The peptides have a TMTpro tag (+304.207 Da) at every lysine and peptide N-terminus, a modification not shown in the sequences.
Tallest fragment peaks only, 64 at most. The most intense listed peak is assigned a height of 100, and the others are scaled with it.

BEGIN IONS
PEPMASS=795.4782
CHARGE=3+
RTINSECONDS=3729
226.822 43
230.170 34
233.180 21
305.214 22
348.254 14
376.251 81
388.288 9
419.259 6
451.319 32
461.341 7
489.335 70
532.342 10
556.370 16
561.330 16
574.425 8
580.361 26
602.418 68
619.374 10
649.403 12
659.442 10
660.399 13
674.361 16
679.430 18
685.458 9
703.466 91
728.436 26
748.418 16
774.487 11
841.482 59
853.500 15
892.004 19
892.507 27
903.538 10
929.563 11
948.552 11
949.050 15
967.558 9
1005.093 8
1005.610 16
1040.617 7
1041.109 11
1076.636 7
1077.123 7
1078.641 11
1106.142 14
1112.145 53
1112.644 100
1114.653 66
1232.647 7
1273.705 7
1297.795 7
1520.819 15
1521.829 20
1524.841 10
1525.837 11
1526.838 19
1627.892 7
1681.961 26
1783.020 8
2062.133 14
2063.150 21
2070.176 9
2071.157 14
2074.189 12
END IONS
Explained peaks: whole tag = 305.214, a1 = 348.254, b1 = 376.251, y1 = 451.319, a2 = 461.341, b2 = 489.335, y4^2+ = 556.370, a3 = 574.425, y2 = 580.361, b3 = 602.418, internal GEK = 619.374, y6^2+ = 649.403, y3 = 679.430, b4-H2O = 685.458, b4 = 703.466, y8^2+ = 728.436, y10^2+ = 841.482, b11^2+ = 853.500, y11^2+ = 892.004, y11^2+ isotope = 892.507, b6 = 929.563, y12^2+ = 948.552, y12^2+ isotope = 949.050, b13^2+ = 967.558, y13^2+ = 1005.093, b10 = 1273.705, y6 = 1297.795, y10 = 1681.961, y11 = 1783.020
Hits:
#1 ALLTPEGTGEKVEK (secure)
PTMs: only the fixed ones
Chemical formula: C88[13C]21H185N19[15N]6O32
Theoretical neutral mass: 2383.4144 Da
Mass error: -0.7 ppm
Intensity explained: 52%
Organism: Bdellovibrio bacteriovorus
Precursor neutral mass: 2383.413 Da
Cleavage: one end was not made by the enzyme

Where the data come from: Enzyme: trypsin. The instrument was Orbitrap Fusion Lumos.